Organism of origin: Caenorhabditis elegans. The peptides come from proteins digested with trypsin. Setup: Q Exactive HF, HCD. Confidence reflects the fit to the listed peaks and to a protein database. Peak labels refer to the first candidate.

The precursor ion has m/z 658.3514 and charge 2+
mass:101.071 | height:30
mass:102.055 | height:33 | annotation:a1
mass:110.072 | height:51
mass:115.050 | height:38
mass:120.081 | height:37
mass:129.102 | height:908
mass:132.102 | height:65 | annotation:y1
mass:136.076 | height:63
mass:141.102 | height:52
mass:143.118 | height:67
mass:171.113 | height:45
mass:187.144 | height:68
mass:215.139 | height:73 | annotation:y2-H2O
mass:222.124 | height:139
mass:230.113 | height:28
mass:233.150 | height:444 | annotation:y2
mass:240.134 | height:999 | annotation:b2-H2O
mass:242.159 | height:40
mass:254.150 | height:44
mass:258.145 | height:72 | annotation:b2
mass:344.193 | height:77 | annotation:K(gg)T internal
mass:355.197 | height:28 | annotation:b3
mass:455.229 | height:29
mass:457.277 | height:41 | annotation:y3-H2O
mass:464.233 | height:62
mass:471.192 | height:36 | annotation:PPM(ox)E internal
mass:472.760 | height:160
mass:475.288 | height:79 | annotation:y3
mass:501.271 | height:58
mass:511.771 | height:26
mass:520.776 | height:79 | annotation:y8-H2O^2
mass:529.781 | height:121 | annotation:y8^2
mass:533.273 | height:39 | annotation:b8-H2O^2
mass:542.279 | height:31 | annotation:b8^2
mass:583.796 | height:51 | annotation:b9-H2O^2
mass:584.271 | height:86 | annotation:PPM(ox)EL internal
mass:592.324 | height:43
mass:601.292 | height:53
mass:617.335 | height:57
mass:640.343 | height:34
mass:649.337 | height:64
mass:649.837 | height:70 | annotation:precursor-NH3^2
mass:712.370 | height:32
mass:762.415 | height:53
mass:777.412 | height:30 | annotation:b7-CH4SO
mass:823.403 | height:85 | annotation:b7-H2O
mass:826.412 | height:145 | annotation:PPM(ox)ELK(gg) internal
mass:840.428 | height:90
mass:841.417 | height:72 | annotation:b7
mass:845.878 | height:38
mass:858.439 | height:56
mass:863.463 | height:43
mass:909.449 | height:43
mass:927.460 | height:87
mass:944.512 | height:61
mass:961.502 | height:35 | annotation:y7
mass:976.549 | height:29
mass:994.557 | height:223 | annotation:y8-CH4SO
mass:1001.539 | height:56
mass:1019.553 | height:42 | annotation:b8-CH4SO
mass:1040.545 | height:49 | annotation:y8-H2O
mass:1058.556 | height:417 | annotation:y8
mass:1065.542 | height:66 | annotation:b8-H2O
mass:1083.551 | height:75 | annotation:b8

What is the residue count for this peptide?
Its length is 10 residues.

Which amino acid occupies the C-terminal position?
L/I (leucine or isoleucine).

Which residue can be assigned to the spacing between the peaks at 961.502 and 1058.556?
Gap 97.054: proline (P), residue mass 97.053.

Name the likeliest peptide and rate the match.
EKPPM(ox)ELK(gg)TL [good]

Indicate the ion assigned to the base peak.
It is b2-H2O at m/z 240.134: the first 2 residues (EK), charge 1+ after loss of water.

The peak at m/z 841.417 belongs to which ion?
m/z 841.417, ion b7, the first 7 residues (EKPPMEL), charge 1+.